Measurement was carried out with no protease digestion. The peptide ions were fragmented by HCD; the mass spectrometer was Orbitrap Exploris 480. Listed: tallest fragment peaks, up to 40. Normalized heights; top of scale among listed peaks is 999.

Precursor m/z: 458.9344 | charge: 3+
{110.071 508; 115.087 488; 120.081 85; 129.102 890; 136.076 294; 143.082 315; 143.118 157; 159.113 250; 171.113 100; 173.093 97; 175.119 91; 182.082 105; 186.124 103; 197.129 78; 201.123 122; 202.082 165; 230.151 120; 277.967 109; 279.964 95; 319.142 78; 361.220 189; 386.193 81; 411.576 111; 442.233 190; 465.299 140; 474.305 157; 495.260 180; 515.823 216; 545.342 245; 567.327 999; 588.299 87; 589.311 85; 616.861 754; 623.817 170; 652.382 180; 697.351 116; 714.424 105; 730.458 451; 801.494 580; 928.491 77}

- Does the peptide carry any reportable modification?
  No reportable modification.

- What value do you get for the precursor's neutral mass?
  A neutral mass of 1373.781 Da follows from (m/z − 1.00728) × 3.

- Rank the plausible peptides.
  1. AAVCTKAGKAIVSR | 99%

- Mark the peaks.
  a2 at 115.087, b2 at 143.082, internal-AV-CO at 143.118, internal-AV at 171.113, y1 at 175.119, internal-GK at 186.124, internal-TK at 230.151, y3 at 361.220, y12³⁺ at 411.576, y9²⁺ at 465.299, y4 at 474.305, y10²⁺ at 515.823, y5 at 545.342, y11²⁺ at 567.327, y12²⁺ at 616.861, y13²⁺ at 652.382, y7 at 730.458, y8 at 801.494